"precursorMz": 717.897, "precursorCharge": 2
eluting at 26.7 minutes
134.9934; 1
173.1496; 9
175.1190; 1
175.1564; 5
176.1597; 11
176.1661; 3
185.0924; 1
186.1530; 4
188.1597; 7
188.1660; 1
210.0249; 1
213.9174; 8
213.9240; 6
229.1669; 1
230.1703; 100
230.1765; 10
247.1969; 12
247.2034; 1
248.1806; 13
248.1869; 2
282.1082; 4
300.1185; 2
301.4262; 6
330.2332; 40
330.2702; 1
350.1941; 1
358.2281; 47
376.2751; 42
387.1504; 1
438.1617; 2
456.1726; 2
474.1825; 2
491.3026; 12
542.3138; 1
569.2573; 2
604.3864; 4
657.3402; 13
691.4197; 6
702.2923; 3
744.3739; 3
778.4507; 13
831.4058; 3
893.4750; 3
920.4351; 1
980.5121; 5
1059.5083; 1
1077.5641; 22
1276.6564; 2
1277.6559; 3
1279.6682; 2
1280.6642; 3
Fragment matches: 376.2751 [y1] | 491.3026 [y2] | 604.3864 [y3] | 691.4197 [y4] | 778.4507 [y5] | 893.4750 [y6] | 980.5121 [y7] | 1077.5641 [y8] | 358.2281 [b1] | 542.3138 [b3] | 657.3402 [b4] | 744.3739 [b5] | 831.4058 [b6] | 1059.5083 [b8] | 330.2332 [a1] | 185.0924 [int. PS] | 282.1082 [int. PSD-H2O] | 300.1185 [int. PSD] | 387.1504 [int. PSDS] | 474.1825 [int. PSDSS] | 230.1703 [whole tag]
Candidates:
1) (tmt)-QPSDSSIDK(tmt) - secure
Share of listed intensity explained: 72% | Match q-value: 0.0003 | Protein: Huntingtin (Htt, P42859) | Position in protein: 618-626 | Residues whose order the peaks leave open: none

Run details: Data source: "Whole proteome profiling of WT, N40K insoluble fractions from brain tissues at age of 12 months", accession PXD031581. The specimen is from Mus musculus. The sample: run type: fraction series; material: hippocampus; time: 12 months of age; extract: RIPA-insoluble fraction (8 M urea, 2% SDS); tmt mix: wild type and N40K transgenic; fraction: 29. Protease used: trypsin. Instrument and fragmentation method: Q Exactive HF, HCD.